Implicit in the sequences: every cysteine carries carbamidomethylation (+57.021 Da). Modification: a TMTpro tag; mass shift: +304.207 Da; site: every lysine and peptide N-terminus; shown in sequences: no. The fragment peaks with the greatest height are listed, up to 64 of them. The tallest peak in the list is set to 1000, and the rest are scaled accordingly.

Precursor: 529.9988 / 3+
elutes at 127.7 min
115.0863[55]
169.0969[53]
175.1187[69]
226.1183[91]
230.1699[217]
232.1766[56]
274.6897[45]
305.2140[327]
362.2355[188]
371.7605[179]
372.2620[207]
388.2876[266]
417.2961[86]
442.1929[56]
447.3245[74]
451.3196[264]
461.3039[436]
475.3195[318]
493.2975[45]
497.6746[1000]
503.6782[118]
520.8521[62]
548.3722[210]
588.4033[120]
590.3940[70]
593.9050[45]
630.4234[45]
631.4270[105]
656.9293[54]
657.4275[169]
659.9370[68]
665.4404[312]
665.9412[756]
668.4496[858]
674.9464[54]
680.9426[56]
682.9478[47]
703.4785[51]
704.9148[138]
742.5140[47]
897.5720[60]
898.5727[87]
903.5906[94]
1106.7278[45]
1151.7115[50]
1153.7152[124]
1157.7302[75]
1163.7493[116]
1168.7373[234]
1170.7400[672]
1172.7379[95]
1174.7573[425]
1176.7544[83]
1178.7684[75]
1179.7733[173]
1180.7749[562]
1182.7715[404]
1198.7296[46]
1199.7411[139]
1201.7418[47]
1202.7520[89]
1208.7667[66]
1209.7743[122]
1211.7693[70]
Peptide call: GLLS(ph)ILRK
Estimated confidence: 90%
Also possible: nothing close
Modifications: phosphorylation on S4 | Formula: C57[13C]14H129N14[15N]4O19P | Bonds covered: 5 of 7 | Neutral mass: 1586.975 Da | Stretches of unproven order: I5-R7
Fragment assignments:
451.3196	y1
417.2961	y4^2+
362.2355	b1
475.3195	b2
588.4033	b3
590.3940	y2-NH3
703.4785	y3-NH3
657.4275	b4-H3PO4
447.3245	a2
305.2140	whole tag

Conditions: Sample from Homo sapiens. Digestion: trypsin. MS2 spectra: HCD, acquired on Orbitrap Fusion Lumos.